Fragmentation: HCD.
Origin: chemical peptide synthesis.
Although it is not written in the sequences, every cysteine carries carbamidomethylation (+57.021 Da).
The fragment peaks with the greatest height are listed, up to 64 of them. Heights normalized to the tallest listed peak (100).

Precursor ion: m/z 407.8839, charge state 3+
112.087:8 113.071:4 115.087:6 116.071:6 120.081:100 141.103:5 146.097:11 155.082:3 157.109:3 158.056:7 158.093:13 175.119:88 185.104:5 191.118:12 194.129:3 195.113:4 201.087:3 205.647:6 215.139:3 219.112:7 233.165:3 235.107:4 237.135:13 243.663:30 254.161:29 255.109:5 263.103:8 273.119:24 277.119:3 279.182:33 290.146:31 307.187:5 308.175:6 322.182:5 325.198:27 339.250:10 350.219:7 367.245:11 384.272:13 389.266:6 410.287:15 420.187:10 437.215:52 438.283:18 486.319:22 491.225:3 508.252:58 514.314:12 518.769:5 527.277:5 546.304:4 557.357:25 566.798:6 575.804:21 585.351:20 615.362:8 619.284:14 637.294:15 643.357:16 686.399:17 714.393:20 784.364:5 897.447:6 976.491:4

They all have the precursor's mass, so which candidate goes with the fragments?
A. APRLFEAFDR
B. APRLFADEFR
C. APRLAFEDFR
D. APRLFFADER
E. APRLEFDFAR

A - APRLFEAFDR. Tally of matched b and y ions: 14 for A, 10 for B, 10 for C, 9 for D and 10 for E.

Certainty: 0.99
Fragment assignments: 175.119 (y1); 290.146 (y2); 437.215 (y3); 219.112 (y3(2+)); 508.252 (y4); 637.294 (y5); 784.364 (y6); 897.447 (y7); 527.277 (y8(2+)); 575.804 (y9(2+)); 325.198 (b3); 438.283 (b4); 585.351 (b5); 714.393 (b6); 157.109 (y1-H2O); 158.093 (y1-NH3); 273.119 (y2-NH3); 420.187 (y3-NH3); 491.225 (y4-NH3); 619.284 (y5-H2O); 518.769 (y8-NH3(2+)); 566.798 (y9-H2O(2+)); 307.187 (b3-H2O); 308.175 (b3-NH3); 141.103 (a2); 410.287 (a4); 557.357 (a5); 686.399 (a6); 201.087 (EA internal); 235.107 (FD-CO internal); 254.161 (PR internal); 263.103 (FD internal); 277.119 (FE internal); 367.245 (PRL internal); 514.314 (PRLF internal); 546.304 (RLFE internal); 643.357 (PRLFE internal); 112.087 (immonium R-NH3); 120.081 (immonium F)